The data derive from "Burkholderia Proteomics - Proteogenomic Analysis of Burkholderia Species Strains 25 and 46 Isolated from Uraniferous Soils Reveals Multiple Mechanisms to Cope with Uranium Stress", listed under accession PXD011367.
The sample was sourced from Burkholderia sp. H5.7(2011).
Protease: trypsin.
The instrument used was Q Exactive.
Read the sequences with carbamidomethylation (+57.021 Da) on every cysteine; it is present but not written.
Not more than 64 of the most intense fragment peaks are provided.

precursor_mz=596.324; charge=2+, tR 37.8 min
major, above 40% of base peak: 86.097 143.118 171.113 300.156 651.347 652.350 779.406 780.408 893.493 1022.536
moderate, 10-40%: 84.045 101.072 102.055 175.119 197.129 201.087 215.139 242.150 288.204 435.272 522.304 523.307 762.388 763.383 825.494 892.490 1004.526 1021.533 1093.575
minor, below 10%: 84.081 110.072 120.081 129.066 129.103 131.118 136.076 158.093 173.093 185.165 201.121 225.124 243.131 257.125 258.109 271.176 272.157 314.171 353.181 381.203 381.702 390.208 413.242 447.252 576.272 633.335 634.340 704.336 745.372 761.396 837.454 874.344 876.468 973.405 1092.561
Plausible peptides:
  VAELQESFLR, 0.99
Modified residues: none; Theoretical neutral mass: 1190.6295 Da; Share of listed intensity explained: 53%; Backbone bonds with an ion: 9 of 9; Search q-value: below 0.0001
Fragment ions:
ion	m/z
b2	171.113
a2	143.118
b3	300.156
y6	779.406
imm(L/I)	86.097
y5	651.347
y1	175.119
y4	522.304
imm(Q)	101.072
internal AE	201.087
y7	892.490
imm(E)	102.055
imm(E-18)	84.045
y8	1021.533
internal LQ	242.150
y3	435.272
y2	288.204
imm(F)	120.081
y6^2+	390.208
internal AE-28	173.093
internal AEL	314.171
b4	413.242
internal QE	258.109
y6-18	761.396
y6-18^2+	381.203
y2-17	271.176
y5-18	633.335
y9	1092.561
y1-17	158.093